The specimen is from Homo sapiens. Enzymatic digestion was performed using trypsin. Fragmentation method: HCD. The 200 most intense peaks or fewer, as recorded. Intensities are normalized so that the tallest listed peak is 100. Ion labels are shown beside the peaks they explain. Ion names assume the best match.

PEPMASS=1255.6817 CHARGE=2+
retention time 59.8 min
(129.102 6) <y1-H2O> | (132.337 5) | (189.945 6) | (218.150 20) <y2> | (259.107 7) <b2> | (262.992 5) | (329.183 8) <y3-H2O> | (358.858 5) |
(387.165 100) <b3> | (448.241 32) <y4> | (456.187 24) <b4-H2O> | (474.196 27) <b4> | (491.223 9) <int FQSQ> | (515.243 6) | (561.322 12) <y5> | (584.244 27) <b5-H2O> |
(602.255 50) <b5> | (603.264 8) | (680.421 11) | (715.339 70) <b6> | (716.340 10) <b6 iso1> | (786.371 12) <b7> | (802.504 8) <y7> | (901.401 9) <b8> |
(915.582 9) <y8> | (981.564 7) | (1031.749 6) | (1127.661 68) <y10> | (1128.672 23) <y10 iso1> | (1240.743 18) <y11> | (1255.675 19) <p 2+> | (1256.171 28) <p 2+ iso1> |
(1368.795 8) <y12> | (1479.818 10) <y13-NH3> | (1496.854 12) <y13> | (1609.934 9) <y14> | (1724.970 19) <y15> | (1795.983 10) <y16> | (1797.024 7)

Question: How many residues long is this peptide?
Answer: Residue count: 22.

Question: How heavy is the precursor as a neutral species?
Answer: It comes to 2509.349 Da, via (m/z − 1.00728) × 2.

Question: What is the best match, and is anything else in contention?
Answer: (-17.03)-QFQSQLADLQQLPDILKITEAK (99%)

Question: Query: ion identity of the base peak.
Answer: m/z 387.165 is assigned as b3, that is, the first 3 residues (QFQ), charge 1+.

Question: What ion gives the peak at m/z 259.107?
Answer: The m/z 259.107 peak is b2, meaning the first 2 residues (QF), charge 1+.

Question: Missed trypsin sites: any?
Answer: The count is 1, after K17.